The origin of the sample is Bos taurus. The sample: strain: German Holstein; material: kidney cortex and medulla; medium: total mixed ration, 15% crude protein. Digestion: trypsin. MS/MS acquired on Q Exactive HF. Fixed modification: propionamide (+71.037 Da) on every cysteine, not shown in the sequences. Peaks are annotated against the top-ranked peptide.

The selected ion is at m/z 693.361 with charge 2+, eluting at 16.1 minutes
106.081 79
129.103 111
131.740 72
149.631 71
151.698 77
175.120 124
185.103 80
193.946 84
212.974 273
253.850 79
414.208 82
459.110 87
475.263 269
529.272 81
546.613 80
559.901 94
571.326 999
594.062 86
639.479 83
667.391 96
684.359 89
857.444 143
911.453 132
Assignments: y1 +R at 175.12, y4 +TQA at 475.26, y8 at 857.44, y10²⁺ +KR at 571.33, b4 at 529.27, b8 at 911.45, parent-H2O²⁺ at 684.36
Ranked matches:
#1 [Acetyl]-SDKRPAVDTQAR (90%)
Calculated mass: 1384.7059 Da; From protein: Stomatin (STOM, A0AAA9RSI1); Taxon: Bos taurus; Precursor neutral mass: 1384.707 Da; Order taken from the database: S1-D2, K3-R4, P5-D8, T9-A11